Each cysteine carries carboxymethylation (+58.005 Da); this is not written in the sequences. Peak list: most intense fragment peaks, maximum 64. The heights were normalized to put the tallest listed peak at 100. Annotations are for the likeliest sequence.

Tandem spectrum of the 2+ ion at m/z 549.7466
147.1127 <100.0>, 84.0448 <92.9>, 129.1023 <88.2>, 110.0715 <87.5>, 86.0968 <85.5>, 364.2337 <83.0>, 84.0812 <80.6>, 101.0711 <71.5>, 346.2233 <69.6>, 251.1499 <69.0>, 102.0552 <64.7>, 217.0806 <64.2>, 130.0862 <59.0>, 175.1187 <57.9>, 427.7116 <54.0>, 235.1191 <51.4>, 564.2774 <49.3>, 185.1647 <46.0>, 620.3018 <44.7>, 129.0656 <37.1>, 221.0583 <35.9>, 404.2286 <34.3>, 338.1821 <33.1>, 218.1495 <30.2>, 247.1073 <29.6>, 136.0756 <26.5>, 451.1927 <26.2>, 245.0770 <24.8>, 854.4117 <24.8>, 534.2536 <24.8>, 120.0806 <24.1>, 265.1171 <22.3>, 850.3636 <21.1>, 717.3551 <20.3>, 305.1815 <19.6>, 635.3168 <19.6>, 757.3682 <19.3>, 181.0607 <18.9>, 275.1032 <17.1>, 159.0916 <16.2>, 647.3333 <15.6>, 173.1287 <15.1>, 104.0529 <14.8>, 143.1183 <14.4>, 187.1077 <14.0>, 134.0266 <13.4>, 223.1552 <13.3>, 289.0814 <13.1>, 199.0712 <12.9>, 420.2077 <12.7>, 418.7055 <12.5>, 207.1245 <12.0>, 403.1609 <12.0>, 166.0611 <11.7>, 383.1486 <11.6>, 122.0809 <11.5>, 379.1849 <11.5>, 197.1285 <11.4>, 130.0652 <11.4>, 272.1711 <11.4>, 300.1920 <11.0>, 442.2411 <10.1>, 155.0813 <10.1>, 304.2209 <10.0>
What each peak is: 147.1127 -> y1+, 84.0448 -> immonium E-H2O, 129.1023 -> y1-H2O+, 110.0715 -> immonium H, 84.0812 -> immonium K-NH3, 102.0552 -> immonium E, 217.0806 -> a2+, 130.0862 -> y1-NH3+, 427.7116 -> y7++, 620.3018 -> y5+, 404.2286 -> y3+, 218.1495 -> y2+, 451.1927 -> PHTD internal, 245.0770 -> b2+, 854.4117 -> y7+, 757.3682 -> y6+, 159.0916 -> immonium W, 418.7055 -> y7-H2O++, 403.1609 -> TDW internal, 379.1849 -> y6++
Call: DEPHTDWAK
Reliability: 99%
Alternative assignments: none
Modifications: none | Calculated monoisotopic mass: 1097.4778 Da | Error: +0.8 ppm | Neutral mass: 1097.479 Da

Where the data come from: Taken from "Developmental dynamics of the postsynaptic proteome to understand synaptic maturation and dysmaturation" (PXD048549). Organisms in this study: Callithrix jacchus and Mus musculus. Sample details: health: normal; time: adult; extract: postsynaptic density fraction. Proteins were proteolysed with trypsin. Instrument used: Q Exactive HF-X. Fragmentation used: HCD.